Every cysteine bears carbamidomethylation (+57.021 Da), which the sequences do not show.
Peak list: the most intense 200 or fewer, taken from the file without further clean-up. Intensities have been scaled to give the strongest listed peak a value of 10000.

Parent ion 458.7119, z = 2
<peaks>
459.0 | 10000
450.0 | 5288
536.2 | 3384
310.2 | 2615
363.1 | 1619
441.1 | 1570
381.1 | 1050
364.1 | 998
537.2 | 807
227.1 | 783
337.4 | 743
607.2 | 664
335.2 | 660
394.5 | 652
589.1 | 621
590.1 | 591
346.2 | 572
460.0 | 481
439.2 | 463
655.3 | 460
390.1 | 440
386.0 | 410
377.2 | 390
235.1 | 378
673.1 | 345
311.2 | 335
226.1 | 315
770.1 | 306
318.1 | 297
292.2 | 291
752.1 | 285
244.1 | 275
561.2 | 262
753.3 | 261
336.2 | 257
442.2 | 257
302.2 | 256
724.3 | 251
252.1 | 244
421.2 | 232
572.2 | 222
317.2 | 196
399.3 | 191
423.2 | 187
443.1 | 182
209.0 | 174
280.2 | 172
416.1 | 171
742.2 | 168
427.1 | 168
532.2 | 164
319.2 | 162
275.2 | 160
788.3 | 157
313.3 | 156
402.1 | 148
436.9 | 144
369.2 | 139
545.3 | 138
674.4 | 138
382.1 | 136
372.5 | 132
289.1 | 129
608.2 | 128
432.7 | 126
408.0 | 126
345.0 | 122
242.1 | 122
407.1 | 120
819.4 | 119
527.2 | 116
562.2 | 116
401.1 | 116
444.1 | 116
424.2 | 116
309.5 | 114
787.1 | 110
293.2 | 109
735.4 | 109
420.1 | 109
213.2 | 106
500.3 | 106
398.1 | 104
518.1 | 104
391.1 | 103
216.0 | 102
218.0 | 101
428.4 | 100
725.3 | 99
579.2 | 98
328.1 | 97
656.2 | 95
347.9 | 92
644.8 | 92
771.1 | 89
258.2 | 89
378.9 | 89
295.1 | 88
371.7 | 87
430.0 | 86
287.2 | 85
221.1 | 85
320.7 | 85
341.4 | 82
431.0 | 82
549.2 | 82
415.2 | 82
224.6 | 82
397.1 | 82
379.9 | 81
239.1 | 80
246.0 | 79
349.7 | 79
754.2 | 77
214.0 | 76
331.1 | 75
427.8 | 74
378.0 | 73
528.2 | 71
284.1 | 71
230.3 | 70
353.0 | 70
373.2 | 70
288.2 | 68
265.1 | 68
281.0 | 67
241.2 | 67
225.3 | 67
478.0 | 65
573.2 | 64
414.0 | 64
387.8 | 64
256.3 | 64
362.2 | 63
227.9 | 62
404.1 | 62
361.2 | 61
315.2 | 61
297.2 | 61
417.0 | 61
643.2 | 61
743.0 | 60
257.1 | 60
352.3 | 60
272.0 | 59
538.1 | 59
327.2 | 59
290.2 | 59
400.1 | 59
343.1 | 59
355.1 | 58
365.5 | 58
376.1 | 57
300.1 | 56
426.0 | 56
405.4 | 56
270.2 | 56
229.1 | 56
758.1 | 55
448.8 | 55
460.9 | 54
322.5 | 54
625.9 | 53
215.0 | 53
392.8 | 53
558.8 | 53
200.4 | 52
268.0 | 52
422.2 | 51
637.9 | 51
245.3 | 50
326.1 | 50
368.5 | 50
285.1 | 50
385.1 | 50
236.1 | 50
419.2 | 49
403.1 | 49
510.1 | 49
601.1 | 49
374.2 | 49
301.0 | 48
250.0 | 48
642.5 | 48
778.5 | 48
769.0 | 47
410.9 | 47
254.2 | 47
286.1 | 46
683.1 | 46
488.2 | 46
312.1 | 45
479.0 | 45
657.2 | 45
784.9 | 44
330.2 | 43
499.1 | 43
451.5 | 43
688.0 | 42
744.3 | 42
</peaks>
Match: ENHPEYK [99%]
Monoisotopic mass: 915.4086 Da
Precursor mass error: +0.7 ppm
Protein match: Teichoic acid poly(glycerol phosphate) polymerase (tagF, P13485)
Residues: 407-413
Taxon: Bacillus subtilis
Measured neutral mass: 915.409 Da
Residues the ladder does not order: Y6-K7
Annotation: b2-H2O (226.1); b2-NH3 (227.1); b2 (244.1); y2 (310.2); y5++ (337.4); b3-H2O (363.1); b3 (381.1); b3 isotope (382.1); y6++ (394.5); y3-H2O (421.2); y3-H2O isotope (422.2); y3 (439.2); parent-H2O++ (450.0); y4 (536.2); y4 isotope (537.2); b5 (607.2); b5 isotope (608.2); y5-H2O (655.3); y5-H2O isotope (656.2)

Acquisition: Sample organism: Bacillus subtilis subsp. subtilis NCIB 3610 = ATCC 6051 = DSM 10. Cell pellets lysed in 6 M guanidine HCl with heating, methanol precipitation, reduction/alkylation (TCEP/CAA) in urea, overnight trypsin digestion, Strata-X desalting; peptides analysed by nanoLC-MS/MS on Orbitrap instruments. The sample: strain: NCIB 3610; material: pellicle biofilm cells; time: 32 h. Enzyme used for proteolysis: trypsin. Precursor fragmentation: HCD. The fragment scans are low resolution (about ±0.5 m/z).